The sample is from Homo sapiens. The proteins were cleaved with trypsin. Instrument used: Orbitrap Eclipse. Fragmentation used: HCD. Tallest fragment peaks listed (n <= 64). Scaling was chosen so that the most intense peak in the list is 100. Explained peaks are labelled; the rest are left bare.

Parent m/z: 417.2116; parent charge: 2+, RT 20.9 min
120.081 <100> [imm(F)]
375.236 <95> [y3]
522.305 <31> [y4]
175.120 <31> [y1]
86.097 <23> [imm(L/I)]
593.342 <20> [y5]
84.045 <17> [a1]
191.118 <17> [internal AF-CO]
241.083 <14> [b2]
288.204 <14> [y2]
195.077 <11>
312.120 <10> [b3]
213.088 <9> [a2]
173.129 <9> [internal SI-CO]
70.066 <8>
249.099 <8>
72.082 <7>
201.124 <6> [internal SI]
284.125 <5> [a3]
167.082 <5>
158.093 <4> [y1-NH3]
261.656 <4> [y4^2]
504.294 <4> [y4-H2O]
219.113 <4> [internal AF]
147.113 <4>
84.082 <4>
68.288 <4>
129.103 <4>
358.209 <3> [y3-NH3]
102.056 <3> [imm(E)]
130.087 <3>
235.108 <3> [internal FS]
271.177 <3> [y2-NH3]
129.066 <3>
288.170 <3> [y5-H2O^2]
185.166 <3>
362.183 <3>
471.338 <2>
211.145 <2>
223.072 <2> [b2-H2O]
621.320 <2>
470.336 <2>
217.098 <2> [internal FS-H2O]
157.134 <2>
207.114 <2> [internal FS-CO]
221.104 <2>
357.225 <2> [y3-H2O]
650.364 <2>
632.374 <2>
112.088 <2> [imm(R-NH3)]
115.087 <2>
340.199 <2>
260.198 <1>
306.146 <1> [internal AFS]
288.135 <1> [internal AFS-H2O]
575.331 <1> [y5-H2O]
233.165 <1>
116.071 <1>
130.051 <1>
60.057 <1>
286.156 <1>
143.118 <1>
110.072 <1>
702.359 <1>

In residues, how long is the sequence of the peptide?
7 residues in total.

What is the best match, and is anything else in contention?
  (-17.03)-QEAFSIR | 0.99

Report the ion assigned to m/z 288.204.
You are looking at y2 at m/z 288.204, which corresponds to the last 2 residues (IR), charge 1+.

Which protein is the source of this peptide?
Desmoplakin (DSP, P15924), residues 309 to 315.

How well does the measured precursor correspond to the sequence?
Error in ppm: +0.9 (calculated m/z 417.2112).